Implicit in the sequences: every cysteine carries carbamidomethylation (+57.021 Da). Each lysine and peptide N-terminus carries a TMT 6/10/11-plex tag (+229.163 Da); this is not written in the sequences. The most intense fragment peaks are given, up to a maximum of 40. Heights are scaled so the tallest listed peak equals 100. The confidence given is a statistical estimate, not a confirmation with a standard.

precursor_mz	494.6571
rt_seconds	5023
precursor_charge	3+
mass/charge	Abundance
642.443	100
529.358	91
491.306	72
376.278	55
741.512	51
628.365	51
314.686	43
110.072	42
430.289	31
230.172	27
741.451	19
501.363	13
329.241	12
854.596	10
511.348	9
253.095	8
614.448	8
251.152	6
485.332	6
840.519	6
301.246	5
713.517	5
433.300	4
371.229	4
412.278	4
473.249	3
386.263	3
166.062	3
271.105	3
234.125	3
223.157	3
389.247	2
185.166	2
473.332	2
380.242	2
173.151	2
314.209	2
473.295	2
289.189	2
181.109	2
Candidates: {"VTVIVLHDK": "high"}
Modifications: only the fixed ones
Matched intensity: 95%
Bonds covered: 8 of 8
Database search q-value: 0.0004
Source protein: FAD-dependent pyridine nucleotide-disulphide oxidoreductase (Dhaf_0860, B8FX37)
Protein's organism: Desulfitobacterium hafniense
Precursor neutral mass: 1480.949 Da
Order not fixed by the main ion series: none
Peak assignments: 376.278 [y1], 491.306 [y2], 628.365 [y3], 314.686 [y3 2+], 741.451 [y4], 371.229 [y4 2+], 840.519 [y5], 329.241 [b1], 430.289 [b2], 529.358 [b3], 642.443 [b4], 741.512 [b5], 854.596 [b6], 473.295 [y2-H2O], 412.278 [b2-H2O], 511.348 [b3-H2O], 301.246 [a1], 501.363 [a3], 614.448 [a4], 713.517 [a5], 223.157 [internal LH-CO], 251.152 [internal LH], 253.095 [internal HD], 314.209 [internal TVI], 110.072 [Imm-H], 230.172 [cleaved tag]

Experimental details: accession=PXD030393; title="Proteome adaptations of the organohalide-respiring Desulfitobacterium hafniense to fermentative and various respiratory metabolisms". The sample was taken from Desulfitobacterium hafniense DCB-2. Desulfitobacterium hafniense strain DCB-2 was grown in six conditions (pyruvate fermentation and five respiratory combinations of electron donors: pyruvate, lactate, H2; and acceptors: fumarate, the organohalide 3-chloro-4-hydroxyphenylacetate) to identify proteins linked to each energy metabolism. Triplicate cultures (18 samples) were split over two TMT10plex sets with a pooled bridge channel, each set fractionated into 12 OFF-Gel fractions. Sample conditions: strain: DCB-2; material: cells; extract: OFF-Gel peptide fraction; fraction: 09. The peptides come from proteins digested with trypsin. Setup: Orbitrap Fusion Lumos, HCD.